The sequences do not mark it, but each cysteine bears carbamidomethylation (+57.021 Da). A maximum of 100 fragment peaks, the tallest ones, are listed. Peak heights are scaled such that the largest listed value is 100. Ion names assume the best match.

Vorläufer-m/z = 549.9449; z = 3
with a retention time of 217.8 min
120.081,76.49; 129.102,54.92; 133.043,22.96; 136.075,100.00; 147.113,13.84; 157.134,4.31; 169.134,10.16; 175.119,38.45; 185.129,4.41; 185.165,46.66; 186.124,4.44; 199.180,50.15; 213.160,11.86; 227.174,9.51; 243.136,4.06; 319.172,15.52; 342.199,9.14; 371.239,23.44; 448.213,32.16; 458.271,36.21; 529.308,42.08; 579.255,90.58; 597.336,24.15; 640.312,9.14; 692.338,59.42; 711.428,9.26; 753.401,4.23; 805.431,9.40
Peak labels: imm C(cam) at 133.04; y1+ at 175.12; y3+ at 319.17; internal LLD at 342.20; y4+ at 448.21; y5+ at 579.26; y6+ at 692.34
Hits: {"QALLDAACLLMESGR": "90%"}
PTMs: only the fixed ones
Chemical formula: C68H118N20O23S2
Mass error: +0.5 ppm
Intensity explained: 33%
Bond coverage: 5 of 14
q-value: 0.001

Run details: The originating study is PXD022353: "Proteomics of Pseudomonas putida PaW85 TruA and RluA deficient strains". Material from Pseudomonas putida KT2440 was analysed. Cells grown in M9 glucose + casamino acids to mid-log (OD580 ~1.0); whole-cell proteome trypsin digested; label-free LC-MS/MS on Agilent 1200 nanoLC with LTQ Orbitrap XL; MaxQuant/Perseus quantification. Conditions of this sample: strain: PaW85 (KT2440 isogenic); material: whole cells; genotype: rluA deletion; medium: M9 glucose + casamino acids; time: mid-log phase. Proteolysis: trypsin. The experiment used LTQ Orbitrap XL as its mass spectrometer.